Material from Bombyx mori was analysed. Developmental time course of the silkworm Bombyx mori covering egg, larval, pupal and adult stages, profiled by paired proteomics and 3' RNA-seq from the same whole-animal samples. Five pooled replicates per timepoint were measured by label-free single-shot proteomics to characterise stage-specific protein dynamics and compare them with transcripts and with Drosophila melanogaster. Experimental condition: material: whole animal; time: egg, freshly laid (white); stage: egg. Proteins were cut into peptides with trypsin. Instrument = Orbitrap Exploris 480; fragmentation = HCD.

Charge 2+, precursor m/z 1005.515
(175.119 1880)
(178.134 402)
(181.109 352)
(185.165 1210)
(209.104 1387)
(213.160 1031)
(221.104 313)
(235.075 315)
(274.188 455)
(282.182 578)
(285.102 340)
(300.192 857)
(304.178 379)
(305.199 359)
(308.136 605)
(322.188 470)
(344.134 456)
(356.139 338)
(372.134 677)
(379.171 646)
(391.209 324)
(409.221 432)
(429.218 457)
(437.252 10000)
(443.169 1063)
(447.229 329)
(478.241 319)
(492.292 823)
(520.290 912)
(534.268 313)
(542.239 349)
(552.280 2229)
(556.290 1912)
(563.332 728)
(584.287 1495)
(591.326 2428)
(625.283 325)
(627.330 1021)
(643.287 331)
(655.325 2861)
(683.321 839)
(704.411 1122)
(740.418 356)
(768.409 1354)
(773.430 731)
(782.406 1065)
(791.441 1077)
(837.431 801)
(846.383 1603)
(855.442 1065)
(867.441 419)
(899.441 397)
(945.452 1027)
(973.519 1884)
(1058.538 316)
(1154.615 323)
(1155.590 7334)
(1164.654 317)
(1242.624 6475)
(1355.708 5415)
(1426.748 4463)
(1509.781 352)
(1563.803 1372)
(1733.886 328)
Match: IVSM(ox)HALSPIVYMN(deam)YVR (very high)
PTMs: oxidation on M4 and deamidation on N14
Calculated monoisotopic mass: 2009.0114 Da
Share of listed intensity explained: 91%
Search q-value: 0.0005
Protein match: Egg-specific protein (693022, Q17219)
Protein's organism: Bombyx mori
Order not shown by the fragments: I1-V2
Peaks accounted for: 175.119 [y1]; 181.109 [internal-HA-CO]; 185.165 [a2]; 209.104 [internal-HA]; 213.160 [b2]; 235.075 [internal-SM(ox)]; 274.188 [y2]; 282.182 [b3-H2O]; 285.102 [internal-M(ox)H]; 300.192 [b3]; 322.188 [internal-HAL]; 356.139 [internal-M(ox)HA]; 372.134 [internal-SM(ox)H]; 409.221 [internal-HALS]; 429.218 [b4-H2O]; 437.252 [y3]; 443.169 [internal-SM(ox)HA]; 447.229 [b4]; 520.290 [b5-CH4SO]; 534.268 [y4-H2O]; 552.280 [y4]; 556.290 [a5]; 584.287 [b5]; 591.326 [b6-CH4SO]; 627.330 [a6]; 655.325 [b6]; 683.321 [y5]; 704.411 [b7-CH4SO]; 740.418 [a7]; 768.409 [b7]; 782.406 [y13++]; 791.441 [b8-CH4SO]; 837.431 [b8-H2O]; 846.383 [y6]; 855.442 [b8]; 867.441 [y15-CH4SO++]; 899.441 [y15++]; 945.452 [y7]; 973.519 [p-CH4SO++]; 1058.538 [y8]; 1155.590 [y9]; 1164.654 [b11]; 1242.624 [y10]; 1355.708 [y11]; 1426.748 [y12]; 1509.781 [b14-CH4SO]; 1563.803 [y13]